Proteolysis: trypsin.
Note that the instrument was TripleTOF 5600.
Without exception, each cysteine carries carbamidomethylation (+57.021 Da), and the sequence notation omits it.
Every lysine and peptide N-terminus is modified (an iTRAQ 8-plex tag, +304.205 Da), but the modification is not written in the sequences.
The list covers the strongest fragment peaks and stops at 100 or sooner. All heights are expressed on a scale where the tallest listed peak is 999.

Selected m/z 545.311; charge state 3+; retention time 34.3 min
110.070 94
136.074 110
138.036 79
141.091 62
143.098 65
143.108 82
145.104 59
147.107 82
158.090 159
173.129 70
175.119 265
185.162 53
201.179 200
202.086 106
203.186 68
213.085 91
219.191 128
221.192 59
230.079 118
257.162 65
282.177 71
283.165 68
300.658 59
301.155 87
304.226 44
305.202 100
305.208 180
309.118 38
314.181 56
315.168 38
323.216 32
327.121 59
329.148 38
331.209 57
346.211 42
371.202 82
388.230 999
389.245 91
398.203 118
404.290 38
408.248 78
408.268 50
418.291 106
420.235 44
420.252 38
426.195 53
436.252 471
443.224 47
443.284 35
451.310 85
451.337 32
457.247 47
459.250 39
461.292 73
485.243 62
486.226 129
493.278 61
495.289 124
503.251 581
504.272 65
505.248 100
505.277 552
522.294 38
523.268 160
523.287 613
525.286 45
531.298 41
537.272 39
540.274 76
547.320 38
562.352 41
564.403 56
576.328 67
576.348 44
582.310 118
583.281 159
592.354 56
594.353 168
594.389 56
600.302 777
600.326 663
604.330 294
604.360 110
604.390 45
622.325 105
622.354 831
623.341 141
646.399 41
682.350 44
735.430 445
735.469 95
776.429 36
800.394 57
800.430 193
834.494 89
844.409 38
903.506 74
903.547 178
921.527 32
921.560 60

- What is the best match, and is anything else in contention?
  MSVLVALP(+15.99)DGGVR
Reliability: 95%
Lower-ranked matches: -

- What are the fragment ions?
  [(388.230, "y4"), (622.354, "b3"), (523.287, "b2"), (503.251, "y5"), (505.277, "b2-H2O"), (436.252, "b1"), (735.430, "b4"), (175.119, "y1"), (800.430, "y8"), (594.353, "a3"), (158.090, "y1-NH3"), (486.226, "y5-NH3"), (495.289, "a2"), (230.079, "int(DGG)"), (834.494, "b5"), (371.202, "y4-NH3"), (257.162, "y2-NH3"), (485.243, "y5-H2O"), (331.209, "y3"), (314.181, "y3-NH3"), (329.148, "int(DGGV)"), (547.320, "y11-H2O++")]

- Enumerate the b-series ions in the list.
  b1, b2, b3, b4 and b5.

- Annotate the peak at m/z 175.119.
  mz=175.119; ion=y1; description=the last residue (R), charge 1+

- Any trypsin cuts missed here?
  No missed sites.

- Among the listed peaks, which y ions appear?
  y1, y3, y4, y5 and y8.